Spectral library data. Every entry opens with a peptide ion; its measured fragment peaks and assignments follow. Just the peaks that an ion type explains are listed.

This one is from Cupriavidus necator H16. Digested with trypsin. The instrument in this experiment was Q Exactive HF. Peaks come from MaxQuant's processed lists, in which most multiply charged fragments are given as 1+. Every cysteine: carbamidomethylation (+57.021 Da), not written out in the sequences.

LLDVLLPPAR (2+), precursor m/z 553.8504
(175.1187 | 0.17) "y1"
(199.1805 | 0.55) "a2"
(227.1751 | 0.38) "b2"
(328.1853 | 0.24) "internal LDV"
(342.2036 | 0.48) "b3"
(423.2365 | 0.11) "y4-NH3"
(440.2631 | 1.00) "y4"
(666.4293 | 0.44) "y6"
(765.4896 | 0.14) "y7"
(880.5228 | 0.48) "y8"
Certainty: 0.99

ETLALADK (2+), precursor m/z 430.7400
(102.0556 | 0.25) "a1"
(129.1024 | 0.74) "y1-H2O"
(130.0865 | 0.48) "y1-NH3"
(147.1130 | 0.96) "y1"
(157.1340 | 0.60) "internal LA-CO"
(185.1287 | 0.64) "internal LA"
(187.0708 | 0.07) "internal AD"
(203.1038 | 0.19) "a2"
(213.0874 | 0.36) "b2-H2O"
(231.0982 | 0.09) "b2"
(244.1304 | 0.14) "y2-H2O"
(256.1672 | 0.09) "internal ALA"
(262.1397 | 0.95) "y2"
(298.2130 | 0.11) "internal LAL"
(300.1578 | 0.11) "internal LAD"
(326.1715 | 0.39) "b3-H2O"
(333.1771 | 1.00) "y3"
(397.2126 | 0.12) "b4-H2O"
(446.2620 | 0.72) "y4"
(517.2987 | 0.88) "y5"
(630.3813 | 0.27) "y6"
Certainty: 0.99